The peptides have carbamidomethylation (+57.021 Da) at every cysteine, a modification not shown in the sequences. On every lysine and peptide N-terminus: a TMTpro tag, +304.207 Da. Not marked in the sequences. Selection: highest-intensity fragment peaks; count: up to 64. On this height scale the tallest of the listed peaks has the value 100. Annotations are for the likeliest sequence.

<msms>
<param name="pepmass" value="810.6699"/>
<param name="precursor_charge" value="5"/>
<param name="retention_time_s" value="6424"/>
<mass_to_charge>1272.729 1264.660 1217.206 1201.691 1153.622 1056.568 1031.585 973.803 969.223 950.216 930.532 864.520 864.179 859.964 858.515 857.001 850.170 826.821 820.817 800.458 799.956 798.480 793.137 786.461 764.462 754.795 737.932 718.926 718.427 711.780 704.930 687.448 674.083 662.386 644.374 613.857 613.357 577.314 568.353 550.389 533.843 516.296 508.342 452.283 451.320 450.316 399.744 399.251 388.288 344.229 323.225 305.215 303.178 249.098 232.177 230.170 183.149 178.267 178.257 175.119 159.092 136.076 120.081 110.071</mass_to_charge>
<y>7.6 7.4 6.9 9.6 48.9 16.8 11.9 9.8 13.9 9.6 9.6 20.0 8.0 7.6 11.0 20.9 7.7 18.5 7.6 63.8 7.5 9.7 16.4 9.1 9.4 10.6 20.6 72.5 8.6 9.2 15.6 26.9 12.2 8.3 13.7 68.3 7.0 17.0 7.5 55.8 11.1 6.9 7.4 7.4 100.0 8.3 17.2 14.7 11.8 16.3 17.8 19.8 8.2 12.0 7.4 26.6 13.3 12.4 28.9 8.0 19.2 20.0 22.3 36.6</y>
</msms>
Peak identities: y1 +K at 451.320 | y2 +V at 550.389 | y3 +H at 687.448 | y3++ at 344.229 | y5 +DQ at 930.532 | y6 +T at 1031.585 | y6++ at 516.296 | y8 +GL at 1201.691 | y9 +A at 1272.729 | b1 +F at 452.283 | b8++ at 737.932 | b10+++ +LK at 674.083 | b11+++ +L at 711.780 | b12+++ +E at 754.795 | b13+++ +D at 793.137 | b14+++ +T at 826.821 | b15+++ +L at 864.520 | b17+++ +WA at 950.216 | b18+++ +G at 969.223 | y4-NH3 at 798.480 | y4-NH3++ at 399.744 | imm(H) at 110.071 | imm(F) at 120.081 | imm(W) at 159.092 | intact tag at 305.215
Top candidate: FGTKFGLDLKLEDTLWAGLTDQHVK, probability 99%
Chemical formula: C163[13C]28H302N36[15N]8O50
Theoretical neutral mass: 4048.3144 Da
Explained intensity: 43%
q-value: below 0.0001
Precursor neutral mass: 4048.313 Da

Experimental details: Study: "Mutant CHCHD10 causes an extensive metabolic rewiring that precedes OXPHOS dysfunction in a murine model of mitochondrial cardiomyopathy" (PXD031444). The sample was obtained from Mus musculus. Experimental condition: material: heart. Proteins were subjected to digestion with trypsin. These are HCD spectra acquired on Orbitrap Fusion Lumos.